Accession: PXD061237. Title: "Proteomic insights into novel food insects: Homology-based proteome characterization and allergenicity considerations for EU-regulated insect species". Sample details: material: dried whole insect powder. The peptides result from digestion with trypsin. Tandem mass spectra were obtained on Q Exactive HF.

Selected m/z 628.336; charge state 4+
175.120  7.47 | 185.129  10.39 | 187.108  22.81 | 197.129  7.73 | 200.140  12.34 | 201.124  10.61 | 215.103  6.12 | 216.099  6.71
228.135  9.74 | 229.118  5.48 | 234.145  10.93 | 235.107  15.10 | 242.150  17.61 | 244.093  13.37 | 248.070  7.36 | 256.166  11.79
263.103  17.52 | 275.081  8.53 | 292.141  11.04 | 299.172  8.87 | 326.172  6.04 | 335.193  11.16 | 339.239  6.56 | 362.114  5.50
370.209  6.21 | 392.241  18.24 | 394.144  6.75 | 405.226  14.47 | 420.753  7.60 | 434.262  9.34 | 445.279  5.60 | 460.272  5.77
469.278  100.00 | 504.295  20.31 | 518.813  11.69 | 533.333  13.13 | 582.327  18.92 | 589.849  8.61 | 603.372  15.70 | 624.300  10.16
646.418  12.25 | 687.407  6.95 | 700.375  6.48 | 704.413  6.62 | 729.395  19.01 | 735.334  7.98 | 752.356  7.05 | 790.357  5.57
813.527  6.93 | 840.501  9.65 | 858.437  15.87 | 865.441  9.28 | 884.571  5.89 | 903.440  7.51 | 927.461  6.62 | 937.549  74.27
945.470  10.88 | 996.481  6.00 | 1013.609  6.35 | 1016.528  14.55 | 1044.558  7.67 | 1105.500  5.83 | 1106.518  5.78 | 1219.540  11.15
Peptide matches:
#1 KPLDQFESC(cam)NLAAVPGHLVVTSK (confidence 99%)
From protein: Transferrin (Tsf, A0A2Z6FI57); Position in protein: 629-651; Order not shown by the fragments: K1-L3, D4-Q5, S22-K23
Annotation: {"y9 2+": 469.278, "y9": 937.549, "internal PGHLV": 504.295, "b6": 729.395, "b5": 582.327, "y7 2+": 392.241, "internal AAV": 242.150, "b7": 858.437, "internal PGHL": 405.226, "internal DQ": 244.093, "y5": 533.333, "internal NL-CO": 200.140, "y6": 646.418, "internal LAA": 256.166, "y10 2+": 518.813, "y3": 335.193, "b10": 1219.540, "internal PGH": 292.141, "y2": 234.145, "b8": 945.470, "internal VT": 201.124, "internal LA": 185.129, "internal NL": 228.135, "y8": 840.501, "y4": 434.262, "internal NLA": 299.172, "y12 2+": 589.849, "internal C(cam)N": 275.081, "internal VP": 197.129, "y8 2+": 420.753, "internal SC(cam)": 248.070, "internal DQ-CO": 216.099, "b8-H2O": 927.461, "b3": 339.239, "internal NLAA": 370.209, "internal PLD": 326.172, "b9": 1105.500, "y9-H2O 2+": 460.272, "internal SC(cam)N": 362.114, "internal LD": 229.118}